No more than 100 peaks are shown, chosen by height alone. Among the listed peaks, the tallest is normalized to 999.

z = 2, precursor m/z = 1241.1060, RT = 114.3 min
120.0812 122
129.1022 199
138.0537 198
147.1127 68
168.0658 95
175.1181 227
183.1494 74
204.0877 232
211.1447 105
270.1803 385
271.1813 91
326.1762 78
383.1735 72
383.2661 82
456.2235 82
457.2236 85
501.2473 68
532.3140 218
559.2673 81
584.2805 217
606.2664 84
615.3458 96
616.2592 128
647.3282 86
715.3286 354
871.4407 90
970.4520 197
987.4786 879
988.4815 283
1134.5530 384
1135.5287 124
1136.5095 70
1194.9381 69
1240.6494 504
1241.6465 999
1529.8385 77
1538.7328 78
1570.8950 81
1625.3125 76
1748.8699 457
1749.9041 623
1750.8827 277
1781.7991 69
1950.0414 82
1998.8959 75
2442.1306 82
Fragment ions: y1+ 147.1127, y5+ 532.3140, y6+ 647.3282, y9+ 987.4786, y10+ 1134.5530, y14+ 1538.7328, y16+ 1748.8699, y9-NH3+ 970.4520, b7-H2O+ 616.2592, b8-H2O+ 715.3286, a2+ 129.1022, internal-PI-CO 183.1494, internal-PI 211.1447, internal-PISFAV 615.3458, immonium F 120.0812, y9+ iso1 988.4815
Putative peptide: GVGMGMTVPISFAVFPNEDGSLQK 0.90
Elemental formula: C110H173N27O34S2; Bonds covered: 7 of 23; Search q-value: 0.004; Source protein: Heme-binding protein 1 (Hebp1, A0A9K3Y6Z3); Residues: 73-96; Taxon: Rattus norvegicus; Neutral mass: 2480.197 Da; Order not shown by the fragments: G1-V8, P9-I10, S11-V14, P16-E18, G20-Q23

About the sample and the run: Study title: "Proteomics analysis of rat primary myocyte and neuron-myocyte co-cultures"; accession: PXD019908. Sampled organism(s): Rattus norvegicus. The study asks how sympathetic neurons affect cardiomyocyte network dynamics and conduction, using neonatal rat cardiomyocyte monocultures and sympathetic stellate neuron–cardiomyocyte co-cultures. Label-free proteomics compared co-cultures with myocyte monocultures. Only the co-culture runs are in this set. The peptides come from proteins digested with trypsin. Instrument of acquisition: Q Exactive.